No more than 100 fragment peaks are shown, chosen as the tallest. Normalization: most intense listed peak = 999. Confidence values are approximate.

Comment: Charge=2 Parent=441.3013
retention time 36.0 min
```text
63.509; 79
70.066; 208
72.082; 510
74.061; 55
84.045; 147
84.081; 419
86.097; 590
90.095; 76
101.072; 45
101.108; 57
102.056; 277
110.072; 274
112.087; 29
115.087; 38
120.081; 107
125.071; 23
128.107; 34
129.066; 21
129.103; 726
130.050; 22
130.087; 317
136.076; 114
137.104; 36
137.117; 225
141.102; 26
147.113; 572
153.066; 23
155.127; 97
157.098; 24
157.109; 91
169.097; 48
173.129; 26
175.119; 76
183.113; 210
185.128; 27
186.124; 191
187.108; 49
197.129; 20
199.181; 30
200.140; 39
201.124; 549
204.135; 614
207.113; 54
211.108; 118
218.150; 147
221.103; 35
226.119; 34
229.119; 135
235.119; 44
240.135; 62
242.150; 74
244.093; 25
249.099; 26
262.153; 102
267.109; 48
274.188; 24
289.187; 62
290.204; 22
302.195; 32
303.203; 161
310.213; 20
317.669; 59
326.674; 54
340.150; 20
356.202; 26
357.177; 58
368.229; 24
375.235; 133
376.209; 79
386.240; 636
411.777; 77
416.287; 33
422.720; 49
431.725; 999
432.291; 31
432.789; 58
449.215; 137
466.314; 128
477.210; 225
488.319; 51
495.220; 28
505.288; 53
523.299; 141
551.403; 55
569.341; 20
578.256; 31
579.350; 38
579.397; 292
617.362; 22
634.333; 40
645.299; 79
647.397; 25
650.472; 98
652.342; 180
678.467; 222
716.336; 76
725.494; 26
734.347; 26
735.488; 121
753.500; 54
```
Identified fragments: y1-H2O = 129.103, y2 = 204.135, imm. L/I = 86.097, y1 = 147.113, imm. V = 72.082, imm. K-NH3 = 84.081, y1-NH3 = 130.087, b5 = 579.397, b6 = 678.467, imm. P = 70.066, y2-H2O = 186.124, y3 = 303.203, b4 = 466.314, b7 = 735.488, a6 = 650.472, precursor-NH3++ = 432.789, imm. K = 101.108, a5 = 551.403, y2-NH3 = 187.108, y4 = 416.287, precursor-H2O++ = 432.291, imm. R-NH3 = 112.087, y7 = 725.494, b5++ = 290.204, internal PLV = 310.213
Peptide: RPLVIVGK
How sure: secure
Formula: C41H76N12O9
Precursor mass error: +2.5 ppm
Explained intensity: 43%
Backbone bonds with an ion: 5 of 7
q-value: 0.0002
Source protein: 2-hydroxyacyl-CoA lyase (Hacl, Q7K3B7)
Protein positions: 205-212
Organism: Drosophila melanogaster
Precursor neutral mass: 880.588 Da

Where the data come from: Sample from Drosophila melanogaster. Conditions of this sample: strain: S2R+; material: cells; silac mix: Hakai knockdown (heavy) vs lacZ control knockdown (light), forward. The proteins had been digested by trypsin. Fragment spectra were generated by HCD and measured on Q Exactive Plus.